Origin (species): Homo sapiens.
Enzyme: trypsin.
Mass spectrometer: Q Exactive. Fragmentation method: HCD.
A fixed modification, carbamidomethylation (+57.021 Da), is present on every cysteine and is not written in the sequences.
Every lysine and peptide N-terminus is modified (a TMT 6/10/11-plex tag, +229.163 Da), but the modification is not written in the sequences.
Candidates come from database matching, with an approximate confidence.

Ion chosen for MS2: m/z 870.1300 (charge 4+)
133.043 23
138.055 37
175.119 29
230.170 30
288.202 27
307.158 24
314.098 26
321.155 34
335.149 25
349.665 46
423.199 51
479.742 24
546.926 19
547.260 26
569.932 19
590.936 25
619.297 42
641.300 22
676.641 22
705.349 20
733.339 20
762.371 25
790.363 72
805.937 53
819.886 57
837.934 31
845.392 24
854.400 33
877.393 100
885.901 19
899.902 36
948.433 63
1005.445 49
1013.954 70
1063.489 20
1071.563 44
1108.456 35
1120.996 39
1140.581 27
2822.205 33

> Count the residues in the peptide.
A total of 28 residues.

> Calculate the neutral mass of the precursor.
Result 3476.491 Da; calc: (m/z − 1.00728) × 4.

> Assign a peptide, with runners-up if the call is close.
1. CNHGFILSHNNDCIDVDECASGNGNLCR - confident

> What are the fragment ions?
y1 +R = 175.119; y2 +C = 335.149; y5 +GNL = 619.297; y6 +N = 733.339; y7 +G = 790.363; y8 +S = 877.393; y9 +A = 948.433; y10 +C = 1108.456; b3 +CNH = 641.300; b3++ = 321.155; b4++ +G = 349.665; b5 +F = 845.392; b5++ = 423.199; b6++ +I = 479.742; b7 +L = 1071.563; b10++ +SHN = 705.349; b11++ +N = 762.371; b12++ +D = 819.886; b12+++ = 546.926; b13++ +C = 899.902; b15++ +ID = 1013.954; b16++ +V = 1063.489; b17++ +D = 1120.996; b8-H2O = 1140.581; b15-NH3++ = 1005.445; imm. C(cam) = 133.043; whole tag = 230.170; b12+++ 13C = 547.260

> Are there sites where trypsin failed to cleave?
Zero.

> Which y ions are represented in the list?
y1, y2, y5, y6, y7, y8, y9 and y10.